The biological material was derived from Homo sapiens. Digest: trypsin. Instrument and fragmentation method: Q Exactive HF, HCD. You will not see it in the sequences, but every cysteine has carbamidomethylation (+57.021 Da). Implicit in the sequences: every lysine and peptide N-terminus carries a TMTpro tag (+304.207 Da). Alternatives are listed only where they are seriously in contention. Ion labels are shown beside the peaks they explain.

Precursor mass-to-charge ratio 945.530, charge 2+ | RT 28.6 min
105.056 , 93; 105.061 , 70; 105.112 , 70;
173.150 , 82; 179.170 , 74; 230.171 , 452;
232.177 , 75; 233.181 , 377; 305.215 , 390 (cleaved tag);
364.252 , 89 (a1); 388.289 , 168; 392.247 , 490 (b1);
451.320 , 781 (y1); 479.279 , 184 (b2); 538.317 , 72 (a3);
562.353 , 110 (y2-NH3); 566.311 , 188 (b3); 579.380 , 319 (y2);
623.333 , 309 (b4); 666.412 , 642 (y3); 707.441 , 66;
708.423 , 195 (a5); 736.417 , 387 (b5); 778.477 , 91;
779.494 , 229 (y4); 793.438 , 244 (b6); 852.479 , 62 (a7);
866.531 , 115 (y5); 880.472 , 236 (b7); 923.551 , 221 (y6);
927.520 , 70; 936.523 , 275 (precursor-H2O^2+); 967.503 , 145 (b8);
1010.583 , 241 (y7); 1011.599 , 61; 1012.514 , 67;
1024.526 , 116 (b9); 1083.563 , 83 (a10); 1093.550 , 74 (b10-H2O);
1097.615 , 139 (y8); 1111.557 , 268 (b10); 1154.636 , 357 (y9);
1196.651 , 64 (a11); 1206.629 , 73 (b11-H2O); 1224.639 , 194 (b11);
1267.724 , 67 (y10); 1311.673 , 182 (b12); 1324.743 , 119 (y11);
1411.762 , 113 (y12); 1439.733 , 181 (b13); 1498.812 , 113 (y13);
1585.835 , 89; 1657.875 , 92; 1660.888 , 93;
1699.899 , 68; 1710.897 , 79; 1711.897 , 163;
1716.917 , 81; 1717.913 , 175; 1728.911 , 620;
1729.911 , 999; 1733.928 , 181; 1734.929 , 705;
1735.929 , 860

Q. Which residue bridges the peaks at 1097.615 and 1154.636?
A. That is a gap of 57.021, so it matches glycine (G) (residue mass 57.021).

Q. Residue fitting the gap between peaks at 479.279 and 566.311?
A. Gap 87.032: serine (S), residue mass 87.032.

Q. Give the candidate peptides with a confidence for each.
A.
* SSSGLGSSGSLSQK: 99%

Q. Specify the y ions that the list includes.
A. y1, y2, y3, y4, y5, y6, y7, y8, y9, y10, y11, y12 and y13.

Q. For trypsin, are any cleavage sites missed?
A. No site was missed.